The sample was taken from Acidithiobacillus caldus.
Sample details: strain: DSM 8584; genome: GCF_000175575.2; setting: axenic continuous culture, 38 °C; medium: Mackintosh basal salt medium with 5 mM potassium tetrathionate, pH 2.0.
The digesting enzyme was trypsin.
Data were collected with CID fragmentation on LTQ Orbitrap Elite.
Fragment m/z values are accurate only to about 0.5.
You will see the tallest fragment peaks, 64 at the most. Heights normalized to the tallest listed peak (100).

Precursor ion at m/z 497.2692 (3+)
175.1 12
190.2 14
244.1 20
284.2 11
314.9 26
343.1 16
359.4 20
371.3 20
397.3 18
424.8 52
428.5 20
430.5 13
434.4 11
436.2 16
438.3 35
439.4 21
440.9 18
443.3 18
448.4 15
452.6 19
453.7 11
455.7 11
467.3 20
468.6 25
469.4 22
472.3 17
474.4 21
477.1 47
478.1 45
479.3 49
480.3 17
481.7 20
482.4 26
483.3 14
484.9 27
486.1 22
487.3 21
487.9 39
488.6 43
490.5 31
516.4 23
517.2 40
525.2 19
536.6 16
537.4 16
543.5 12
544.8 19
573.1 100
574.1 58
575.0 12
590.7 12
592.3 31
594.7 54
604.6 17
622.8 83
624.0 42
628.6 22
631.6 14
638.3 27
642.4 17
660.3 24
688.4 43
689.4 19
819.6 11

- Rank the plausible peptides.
  EDVLGGAPIISGYAK (0.98)

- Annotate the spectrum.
  y8++ = 424.8, y4 = 438.3, y10++ = 488.6, y11++ = 517.2, y5 = 525.2, y6 = 638.3, b7 = 642.4

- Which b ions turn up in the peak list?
  b7.

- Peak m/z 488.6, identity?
  For m/z 488.6, the assignment is y10++: the last 10 residues (GAPIISGYAK), charge 2+.

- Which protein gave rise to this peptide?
  Pyridine nucleotide-disulfide oxidoreductase (BAE27_00795, A0A1E7YRJ4), residues 36 to 50 (not unique: other genes encoding it, 1).

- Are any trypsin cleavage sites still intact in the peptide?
  Missed cleavages: none.